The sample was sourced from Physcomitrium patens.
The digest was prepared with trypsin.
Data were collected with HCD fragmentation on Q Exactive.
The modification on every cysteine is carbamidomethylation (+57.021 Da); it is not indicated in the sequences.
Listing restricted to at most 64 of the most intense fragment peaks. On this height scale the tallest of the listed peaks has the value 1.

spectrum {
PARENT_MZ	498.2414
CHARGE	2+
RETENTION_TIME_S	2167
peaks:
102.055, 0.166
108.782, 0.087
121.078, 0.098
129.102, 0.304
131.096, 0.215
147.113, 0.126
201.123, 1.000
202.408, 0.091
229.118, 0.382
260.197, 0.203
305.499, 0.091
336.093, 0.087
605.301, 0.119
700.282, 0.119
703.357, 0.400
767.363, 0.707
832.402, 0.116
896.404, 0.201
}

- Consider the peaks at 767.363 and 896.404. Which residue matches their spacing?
  The two peaks differ by 129.041; this matches glutamate (E), residue mass 129.043.

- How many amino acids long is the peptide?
  Residues: 9.

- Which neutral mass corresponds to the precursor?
  Computed: 994.468 Da. Method: (m/z − 1.00728) × 2.

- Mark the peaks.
  - y1 +K, 147.113
- y2 +L, 260.197
- y7, 767.363
- y8 +E, 896.404
- b2 +VE, 229.118
- y1-18, 129.102
- y8-64, 832.402
- a2, 201.123
- E immonium, 102.055

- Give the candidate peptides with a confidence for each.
  VESSM[+15.9949]ADLK
How sure: 99%

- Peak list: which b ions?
  b2.